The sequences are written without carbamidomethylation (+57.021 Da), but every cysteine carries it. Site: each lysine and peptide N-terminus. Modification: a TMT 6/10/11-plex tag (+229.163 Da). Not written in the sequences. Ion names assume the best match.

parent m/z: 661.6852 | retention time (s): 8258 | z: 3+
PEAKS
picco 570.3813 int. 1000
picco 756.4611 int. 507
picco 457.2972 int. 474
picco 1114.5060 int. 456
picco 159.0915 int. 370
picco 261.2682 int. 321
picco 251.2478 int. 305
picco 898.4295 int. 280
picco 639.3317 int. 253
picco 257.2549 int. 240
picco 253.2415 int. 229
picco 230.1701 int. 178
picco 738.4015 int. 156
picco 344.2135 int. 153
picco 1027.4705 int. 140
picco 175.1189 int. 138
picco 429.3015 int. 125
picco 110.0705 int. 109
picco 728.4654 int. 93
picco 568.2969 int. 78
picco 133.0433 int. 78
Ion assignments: y1 +R (175.12) | y4 +QQH (568.30) | y5 +A (639.33) | y6 +V (738.40) | y7 +C (898.43) | y8 +E (1027.47) | y9 +S (1114.51) | b1 +N (344.21) | b2 +I (457.30) | b3 +I (570.38) | b4 +W (756.46) | a2 (429.30) | a4 (728.47) | immonium H (110.07) | immonium C(cam) (133.04) | immonium W (159.09) | cleaved tag (230.17)
Hits:
- NIIWISECVAQQHR	0.99
PTMs: only the fixed ones
Chemical formula: C84[13C]4H140N25[15N]O24S
Calculated monoisotopic mass: 1982.0359 Da
Explained intensity: 81%
From protein: V-type proton ATPase subunit (MGAL_10B042945, A0A8B6G7D2)
Location: 328-341
Protein's organism: Mytilus galloprovincialis
Precursor neutral mass: 1982.034 Da
Order not shown by the fragments: Q11-H13

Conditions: The sample was sourced from Mytilus galloprovincialis. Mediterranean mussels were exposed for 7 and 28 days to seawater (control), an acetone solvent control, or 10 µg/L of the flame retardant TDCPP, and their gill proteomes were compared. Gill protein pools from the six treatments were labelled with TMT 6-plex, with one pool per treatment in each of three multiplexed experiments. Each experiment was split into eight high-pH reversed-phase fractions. Sample conditions: run type: fraction series; material: gills; mixed conditions: control, solvent control (acetone) and TDCPP 10 µg/L at 7 and 28 days; extract: high pH reversed-phase peptide fraction; fraction: fraction 7. Peptides were produced with trypsin as the protease. Mass spectrometer: LTQ Orbitrap Elite.